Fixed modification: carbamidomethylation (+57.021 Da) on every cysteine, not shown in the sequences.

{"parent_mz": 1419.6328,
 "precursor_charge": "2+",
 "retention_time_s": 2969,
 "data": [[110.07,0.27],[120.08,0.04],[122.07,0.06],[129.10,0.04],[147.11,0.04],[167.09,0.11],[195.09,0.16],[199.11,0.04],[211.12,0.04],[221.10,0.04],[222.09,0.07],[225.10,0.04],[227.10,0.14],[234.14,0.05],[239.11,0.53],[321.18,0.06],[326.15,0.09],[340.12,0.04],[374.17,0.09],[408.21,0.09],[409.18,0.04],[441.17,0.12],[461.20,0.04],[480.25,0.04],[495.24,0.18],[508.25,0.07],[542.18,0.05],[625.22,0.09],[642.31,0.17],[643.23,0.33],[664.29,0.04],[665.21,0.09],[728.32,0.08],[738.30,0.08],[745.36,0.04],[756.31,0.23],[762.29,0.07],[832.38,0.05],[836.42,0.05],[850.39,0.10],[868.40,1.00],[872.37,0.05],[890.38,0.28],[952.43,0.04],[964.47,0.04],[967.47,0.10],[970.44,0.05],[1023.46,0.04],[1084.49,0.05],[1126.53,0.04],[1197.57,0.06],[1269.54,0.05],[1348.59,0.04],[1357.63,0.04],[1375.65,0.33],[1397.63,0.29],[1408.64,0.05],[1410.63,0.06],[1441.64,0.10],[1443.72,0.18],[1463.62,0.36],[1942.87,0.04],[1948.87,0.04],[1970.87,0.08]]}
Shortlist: {"THSDSDILTNIEDPSSHVPEFSSSSK plus a sodium ion in place of a proton (+21.982 Da), site not determined": 0.90}
Labelled peaks: [(110.07, "imm(H)"), (120.08, "imm(F)"), (129.10, "y1-H2O+"), (147.11, "y1+"), (199.11, "PE-CO internal"), (211.12, "a2+"), (221.10, "b2-H2O+"), (225.10, "HS internal"), (227.10, "PE internal"), (234.14, "y2+"), (239.11, "b2+"), (321.18, "y3+"), (326.15, "b3+"), (340.12, "HSD internal"), (374.17, "PEF internal"), (408.21, "y4+"), (409.18, "PSSH internal"), (441.17, "b4+"), (461.20, "PEFS internal"), (495.24, "y5+"), (508.25, "PSSHV internal"), (625.22, "b6-H2O+"), (642.31, "y6+"), (643.23, "b6+"), (728.32, "a7+"), (738.30, "b7-H2O+"), (756.31, "b7+"), (850.39, "y8-H2O+"), (868.40, "y8+"), (952.43, "b9-H2O+"), (967.47, "y9+"), (970.44, "b9+"), (1084.49, "b10+"), (1197.57, "b11+"), (1348.59, "b12+"), (1357.63, "y13-H2O+"), (1375.65, "y13+"), (1410.63, "p-H2O++"), (1463.62, "b13+"), (1942.87, "a18+"), (1970.87, "b18+")]

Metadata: The sample comes from Mus musculus. Sample conditions: strain: CD1; material: plasma; extract: heparin-bound fraction; health: normal pancreas. The digestion used trypsin. Instrument of acquisition: Q Exactive.